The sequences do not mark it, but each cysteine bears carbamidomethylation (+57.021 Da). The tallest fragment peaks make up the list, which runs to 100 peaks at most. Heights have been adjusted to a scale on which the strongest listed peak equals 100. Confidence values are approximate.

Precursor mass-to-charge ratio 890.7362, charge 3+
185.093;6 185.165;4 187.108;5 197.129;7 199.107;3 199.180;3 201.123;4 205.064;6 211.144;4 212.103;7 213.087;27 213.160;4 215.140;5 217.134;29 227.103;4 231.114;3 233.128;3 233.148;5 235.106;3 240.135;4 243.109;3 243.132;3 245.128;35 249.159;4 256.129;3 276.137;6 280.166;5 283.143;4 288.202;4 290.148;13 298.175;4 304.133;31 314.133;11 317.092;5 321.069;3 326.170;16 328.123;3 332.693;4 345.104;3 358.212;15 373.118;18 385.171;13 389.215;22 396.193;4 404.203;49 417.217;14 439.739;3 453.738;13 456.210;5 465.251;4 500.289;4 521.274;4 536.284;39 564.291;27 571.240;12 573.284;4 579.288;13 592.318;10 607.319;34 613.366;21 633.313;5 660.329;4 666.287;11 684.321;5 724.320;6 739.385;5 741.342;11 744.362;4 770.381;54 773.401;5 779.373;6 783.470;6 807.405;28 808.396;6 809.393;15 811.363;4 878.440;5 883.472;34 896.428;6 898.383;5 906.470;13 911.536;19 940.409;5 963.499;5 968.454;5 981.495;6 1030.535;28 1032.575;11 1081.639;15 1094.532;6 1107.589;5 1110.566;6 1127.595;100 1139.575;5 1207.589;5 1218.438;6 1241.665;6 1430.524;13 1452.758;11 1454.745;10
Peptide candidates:
- M[Oxidation]GVLFCSSCCPDLPFIYAFGGQK [99%]
Modified residues: oxidation on M1
Molecular formula: C119H176N28O34S4
Matched intensity: 46%
Bond coverage: 16 of 22
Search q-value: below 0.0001
Precursor neutral mass: 2669.187 Da
Peak identities: 205.064 b2, 240.135 b3-CH4SO, 243.109 GGQ internal, 276.137 a3, 304.133 b3, 326.170 PDL internal, 358.212 LPF internal, 373.118 CPD internal, 389.215 y4, 417.217 b4, 500.289 b5-CH4SO, 521.274 PFIY internal, 536.284 y5, 564.291 b5, 592.318 PFIYA internal, 607.319 y6, 724.320 b6, 739.385 PFIYAF internal, 770.381 y7, 811.363 b7, 883.472 y8, 898.383 b8, 1030.535 y9, 1110.566 y10-NH3, 1127.595 y10, 1218.438 b10, 1430.524 b12, 1452.758 y13

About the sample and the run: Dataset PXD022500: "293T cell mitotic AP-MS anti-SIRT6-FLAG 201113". Derived from Homo sapiens. The protease here was trypsin. The measurements used Q Exactive HF as the mass spectrometer and HCD for fragmentation.